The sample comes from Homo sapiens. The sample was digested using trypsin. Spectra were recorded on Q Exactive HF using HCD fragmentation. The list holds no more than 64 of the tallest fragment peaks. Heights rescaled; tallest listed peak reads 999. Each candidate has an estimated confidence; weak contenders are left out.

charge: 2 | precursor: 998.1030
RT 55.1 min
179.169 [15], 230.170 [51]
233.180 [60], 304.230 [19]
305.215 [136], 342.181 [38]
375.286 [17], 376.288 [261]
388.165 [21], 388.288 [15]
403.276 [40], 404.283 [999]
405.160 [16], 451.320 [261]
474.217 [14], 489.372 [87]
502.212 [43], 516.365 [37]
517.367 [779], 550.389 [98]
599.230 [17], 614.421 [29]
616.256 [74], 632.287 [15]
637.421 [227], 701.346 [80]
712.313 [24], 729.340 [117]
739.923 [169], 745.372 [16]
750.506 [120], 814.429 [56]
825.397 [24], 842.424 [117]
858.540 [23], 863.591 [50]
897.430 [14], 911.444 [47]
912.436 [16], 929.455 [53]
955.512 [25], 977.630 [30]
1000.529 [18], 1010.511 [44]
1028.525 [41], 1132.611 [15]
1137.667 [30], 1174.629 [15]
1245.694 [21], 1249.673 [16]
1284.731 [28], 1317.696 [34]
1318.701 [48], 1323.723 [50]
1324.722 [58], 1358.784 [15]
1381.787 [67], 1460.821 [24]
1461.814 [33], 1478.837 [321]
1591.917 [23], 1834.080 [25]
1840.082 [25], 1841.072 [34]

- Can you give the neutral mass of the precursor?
  1994.191 Da, where the mass equals 2 times (m/z − 1.00728).

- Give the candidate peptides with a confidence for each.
  #1 [TMTpro]-VIPPFC[Carbamidomethyl]NLLSVK[TMTpro] (0.99)

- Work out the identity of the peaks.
  b1+ (404.283), b2+ (517.367), y10+ (1478.837), a1+ (376.288), y1+ (451.320), y3+ (637.421), y10++ (739.923), whole tag (305.215), y4+ (750.506), internal-PPFC[Carbamidomethyl]NL (729.340), y2+ (550.389), a2+ (489.372), internal-PPFC[Carbamidomethyl]N (616.256), y9+ (1381.787), y5+ (863.591), internal-PPFC[Carbamidomethyl] (502.212), internal-PPF (342.181), y10-NH3+ (1461.814), y7+ (1137.667), y6+ (977.630), b3+ (614.421), y8+ (1284.731), y10-H2O+ (1460.821), b5+ (858.540), y11+ (1591.917), b8+ (1245.694), internal-C[Carbamidomethyl]NL (388.165), internal-PFC[Carbamidomethyl]NLL (745.372), internal-PFC[Carbamidomethyl] (405.160), b7+ (1132.611), internal-PFC[Carbamidomethyl]NL (632.287), b9+ (1358.784)

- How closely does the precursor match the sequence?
  theoretical_mz=998.1015; error=+1.5 ppm.

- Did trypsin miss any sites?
  No.

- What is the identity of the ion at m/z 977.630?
  m/z 977.630 represents y6+, namely the last 6 residues (NLLSVK), charge 1+.